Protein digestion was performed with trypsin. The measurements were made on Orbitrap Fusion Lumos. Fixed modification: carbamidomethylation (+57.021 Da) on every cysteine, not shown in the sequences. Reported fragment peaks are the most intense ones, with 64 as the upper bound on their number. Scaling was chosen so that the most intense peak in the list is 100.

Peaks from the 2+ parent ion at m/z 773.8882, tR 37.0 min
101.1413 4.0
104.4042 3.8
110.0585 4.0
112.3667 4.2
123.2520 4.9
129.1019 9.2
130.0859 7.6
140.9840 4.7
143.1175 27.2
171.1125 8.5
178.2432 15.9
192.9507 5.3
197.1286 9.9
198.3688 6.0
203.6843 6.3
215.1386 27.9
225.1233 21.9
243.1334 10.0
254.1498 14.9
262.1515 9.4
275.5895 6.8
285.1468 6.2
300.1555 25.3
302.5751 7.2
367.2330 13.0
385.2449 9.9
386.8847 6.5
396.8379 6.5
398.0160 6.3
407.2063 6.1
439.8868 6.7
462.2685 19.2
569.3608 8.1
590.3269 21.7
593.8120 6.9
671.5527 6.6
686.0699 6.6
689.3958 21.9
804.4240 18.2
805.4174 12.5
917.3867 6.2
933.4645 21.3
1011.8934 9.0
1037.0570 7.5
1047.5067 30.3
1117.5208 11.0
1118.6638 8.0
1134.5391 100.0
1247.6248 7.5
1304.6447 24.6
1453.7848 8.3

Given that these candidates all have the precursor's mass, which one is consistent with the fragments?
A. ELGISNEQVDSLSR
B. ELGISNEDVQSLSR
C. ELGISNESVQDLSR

Select B (ELGISNEDVQSLSR). Matched b and y ions stand at 10 for A, 12 for B and 9 for C.

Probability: 0.99
Peaks accounted for:
1134.54: y10
1047.51: y9
215.14: a2
143.12: int LG-CO
300.16: b3
1304.64: y12
689.40: y6
225.12: b2-H2O
590.33: y5
933.46: y8
462.27: y4
804.42: y7
1117.52: y10-NH3
243.13: b2
262.15: y2
171.11: int LG
1247.62: y11